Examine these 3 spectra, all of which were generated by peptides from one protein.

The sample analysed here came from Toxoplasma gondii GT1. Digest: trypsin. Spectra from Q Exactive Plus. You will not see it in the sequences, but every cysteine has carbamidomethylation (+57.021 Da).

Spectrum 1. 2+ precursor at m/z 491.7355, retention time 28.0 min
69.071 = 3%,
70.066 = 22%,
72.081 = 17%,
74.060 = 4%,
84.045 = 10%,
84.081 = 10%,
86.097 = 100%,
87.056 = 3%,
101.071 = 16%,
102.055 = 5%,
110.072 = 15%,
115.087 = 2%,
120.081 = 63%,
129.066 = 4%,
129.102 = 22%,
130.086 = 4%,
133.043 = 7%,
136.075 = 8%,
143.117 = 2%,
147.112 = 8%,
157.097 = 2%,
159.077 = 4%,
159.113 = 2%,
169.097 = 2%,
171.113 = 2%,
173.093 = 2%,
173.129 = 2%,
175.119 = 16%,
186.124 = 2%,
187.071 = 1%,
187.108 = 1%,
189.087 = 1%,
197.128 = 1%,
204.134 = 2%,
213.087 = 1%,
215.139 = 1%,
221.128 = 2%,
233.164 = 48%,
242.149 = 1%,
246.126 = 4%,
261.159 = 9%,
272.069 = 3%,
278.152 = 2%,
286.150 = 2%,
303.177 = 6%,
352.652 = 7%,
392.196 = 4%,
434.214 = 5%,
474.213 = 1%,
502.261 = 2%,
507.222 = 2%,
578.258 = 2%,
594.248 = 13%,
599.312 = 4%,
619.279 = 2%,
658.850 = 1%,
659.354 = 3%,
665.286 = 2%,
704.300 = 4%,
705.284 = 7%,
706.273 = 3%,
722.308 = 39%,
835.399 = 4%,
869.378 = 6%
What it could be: {"IFGSADNMK": 0.99}
What each peak is:
69.071 = 3% none,
70.066 = 22% none,
72.081 = 17% none,
74.060 = 4% none,
84.045 = 10% none,
84.081 = 10% imm. K-NH3,
86.097 = 100% imm. L/I,
87.056 = 3% imm. N,
101.071 = 16% none,
102.055 = 5% none,
110.072 = 15% none,
115.087 = 2% none,
120.081 = 63% imm. F,
129.066 = 4% none,
129.102 = 22% y1-H2O+,
130.086 = 4% y1-NH3+,
133.043 = 7% none,
136.075 = 8% none,
143.117 = 2% none,
147.112 = 8% y1+,
157.097 = 2% none,
159.077 = 4% internal SA,
159.113 = 2% none,
169.097 = 2% none,
171.113 = 2% none,
173.093 = 2% none,
173.129 = 2% none,
175.119 = 16% none,
186.124 = 2% none,
187.071 = 1% internal AD,
187.108 = 1% none,
189.087 = 1% none,
197.128 = 1% none,
204.134 = 2% none,
213.087 = 1% none,
215.139 = 1% none,
221.128 = 2% none,
233.164 = 48% a2+,
242.149 = 1% none,
246.126 = 4% none,
261.159 = 9% b2+,
272.069 = 3% none,
278.152 = 2% y2+,
286.150 = 2% none,
303.177 = 6% none,
352.652 = 7% y7-H2O++,
392.196 = 4% y3+,
434.214 = 5% none,
474.213 = 1% none,
502.261 = 2% none,
507.222 = 2% y4+,
578.258 = 2% y5+,
594.248 = 13% none,
599.312 = 4% none,
619.279 = 2% none,
658.850 = 1% none,
659.354 = 3% none,
665.286 = 2% y6+,
704.300 = 4% y7-H2O+,
705.284 = 7% y7-NH3+,
706.273 = 3% none,
722.308 = 39% y7+,
835.399 = 4% none,
869.378 = 6% y8+

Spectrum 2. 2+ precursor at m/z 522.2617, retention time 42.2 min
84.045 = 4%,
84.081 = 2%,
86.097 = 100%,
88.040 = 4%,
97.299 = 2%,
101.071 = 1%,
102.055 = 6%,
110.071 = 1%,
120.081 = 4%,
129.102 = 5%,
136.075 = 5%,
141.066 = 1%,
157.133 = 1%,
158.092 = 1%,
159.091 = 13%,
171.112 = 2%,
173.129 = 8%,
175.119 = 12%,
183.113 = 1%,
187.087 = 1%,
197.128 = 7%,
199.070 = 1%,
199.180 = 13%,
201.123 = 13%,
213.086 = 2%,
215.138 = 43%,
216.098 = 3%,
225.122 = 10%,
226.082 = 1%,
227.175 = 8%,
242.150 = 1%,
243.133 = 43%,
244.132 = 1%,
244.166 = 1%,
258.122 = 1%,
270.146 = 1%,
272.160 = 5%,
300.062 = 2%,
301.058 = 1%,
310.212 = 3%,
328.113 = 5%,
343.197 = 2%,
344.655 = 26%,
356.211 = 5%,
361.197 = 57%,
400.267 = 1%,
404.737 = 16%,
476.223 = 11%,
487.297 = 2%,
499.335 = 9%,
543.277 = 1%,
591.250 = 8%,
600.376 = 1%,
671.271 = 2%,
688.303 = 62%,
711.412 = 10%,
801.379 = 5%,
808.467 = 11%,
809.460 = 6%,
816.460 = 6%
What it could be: {"ELIPDDWR": 0.99}
What each peak is:
84.045 = 4% imm. E-H2O,
84.081 = 2% none,
86.097 = 100% imm. L/I,
88.040 = 4% imm. D,
97.299 = 2% none,
101.071 = 1% none,
102.055 = 6% a1+,
110.071 = 1% none,
120.081 = 4% none,
129.102 = 5% none,
136.075 = 5% none,
141.066 = 1% none,
157.133 = 1% none,
158.092 = 1% y1-NH3+,
159.091 = 13% imm. W,
171.112 = 2% none,
173.129 = 8% none,
175.119 = 12% y1+,
183.113 = 1% none,
187.087 = 1% none,
197.128 = 7% none,
199.070 = 1% none,
199.180 = 13% none,
201.123 = 13% none,
213.086 = 2% internal PD,
215.138 = 43% a2+,
216.098 = 3% none,
225.122 = 10% b2-H2O+,
226.082 = 1% none,
227.175 = 8% none,
242.150 = 1% none,
243.133 = 43% b2+,
244.132 = 1% none,
244.166 = 1% none,
258.122 = 1% none,
270.146 = 1% none,
272.160 = 5% none,
300.062 = 2% none,
301.058 = 1% none,
310.212 = 3% none,
328.113 = 5% internal PDD,
343.197 = 2% none,
344.655 = 26% y5++,
356.211 = 5% none,
361.197 = 57% y2+,
400.267 = 1% none,
404.737 = 16% none,
476.223 = 11% y3+,
487.297 = 2% none,
499.335 = 9% none,
543.277 = 1% none,
591.250 = 8% y4+,
600.376 = 1% none,
671.271 = 2% y5-NH3+,
688.303 = 62% y5+,
711.412 = 10% none,
801.379 = 5% y6+,
808.467 = 11% none,
809.460 = 6% none,
816.460 = 6% none
Probably mixed in: ILTVAAWPPDVPKR (3+), giving b2+ 227.18, y3+ 400.27, y4+ 499.34, y6+ 711.41, y7+ 808.47

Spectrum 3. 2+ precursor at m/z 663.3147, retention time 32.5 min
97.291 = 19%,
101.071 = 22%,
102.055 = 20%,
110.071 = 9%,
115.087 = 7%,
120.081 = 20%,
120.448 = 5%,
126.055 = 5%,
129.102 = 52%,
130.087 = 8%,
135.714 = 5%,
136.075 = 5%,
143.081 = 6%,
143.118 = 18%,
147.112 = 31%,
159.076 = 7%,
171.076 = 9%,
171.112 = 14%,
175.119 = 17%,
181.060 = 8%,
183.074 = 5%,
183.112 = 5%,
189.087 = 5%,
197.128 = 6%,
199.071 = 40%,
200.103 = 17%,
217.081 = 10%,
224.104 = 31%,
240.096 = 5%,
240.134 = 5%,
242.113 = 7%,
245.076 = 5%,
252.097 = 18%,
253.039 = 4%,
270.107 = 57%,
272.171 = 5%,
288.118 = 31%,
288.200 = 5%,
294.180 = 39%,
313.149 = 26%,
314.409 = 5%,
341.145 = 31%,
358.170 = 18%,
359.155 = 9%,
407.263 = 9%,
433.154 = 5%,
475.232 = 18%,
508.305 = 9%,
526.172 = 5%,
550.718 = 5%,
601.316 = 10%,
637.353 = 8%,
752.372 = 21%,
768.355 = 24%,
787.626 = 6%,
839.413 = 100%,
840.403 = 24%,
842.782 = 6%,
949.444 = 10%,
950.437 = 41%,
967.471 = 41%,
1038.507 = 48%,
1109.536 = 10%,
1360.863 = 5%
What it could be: {"ESAAQSDETLFK": 0.99}
What each peak is:
97.291 = 19% none,
101.071 = 22% imm. Q,
102.055 = 20% a1+,
110.071 = 9% none,
115.087 = 7% internal AA-CO,
120.081 = 20% imm. F,
120.448 = 5% none,
126.055 = 5% none,
129.102 = 52% y1-H2O+,
130.087 = 8% y1-NH3+,
135.714 = 5% none,
136.075 = 5% none,
143.081 = 6% internal AA,
143.118 = 18% none,
147.112 = 31% y1+,
159.076 = 7% internal SA,
171.076 = 9% none,
171.112 = 14% none,
175.119 = 17% none,
181.060 = 8% none,
183.074 = 5% none,
183.112 = 5% none,
189.087 = 5% a2+,
197.128 = 6% none,
199.071 = 40% b2-H2O+,
200.103 = 17% internal AQ,
217.081 = 10% b2+,
224.104 = 31% none,
240.096 = 5% none,
240.134 = 5% none,
242.113 = 7% none,
245.076 = 5% internal DE,
252.097 = 18% none,
253.039 = 4% none,
270.107 = 57% b3-H2O+,
272.171 = 5% none,
288.118 = 31% b3+,
288.200 = 5% none,
294.180 = 39% y2+,
313.149 = 26% none,
314.409 = 5% none,
341.145 = 31% b4-H2O+,
358.170 = 18% internal SAAQ,
359.155 = 9% b4+,
407.263 = 9% y3+,
433.154 = 5% internal SDET,
475.232 = 18% y8-H2O++,
508.305 = 9% y4+,
526.172 = 5% none,
550.718 = 5% none,
601.316 = 10% none,
637.353 = 8% y5+,
752.372 = 21% y6+,
768.355 = 24% none,
787.626 = 6% none,
839.413 = 100% y7+,
840.403 = 24% none,
842.782 = 6% none,
949.444 = 10% none,
950.437 = 41% y8-NH3+,
967.471 = 41% y8+,
1038.507 = 48% y9+,
1109.536 = 10% y10+,
1360.863 = 5% none

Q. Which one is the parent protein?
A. AMP-binding enzyme domain-containing protein (TGGT1_310150, S7W186).

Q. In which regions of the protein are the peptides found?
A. ELIPDDWR (454-461), IFGSADNMK (532-540), ESAAQSDETLFK (747-758).

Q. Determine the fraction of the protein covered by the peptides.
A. Sequence coverage: 29/866 residues, 3%.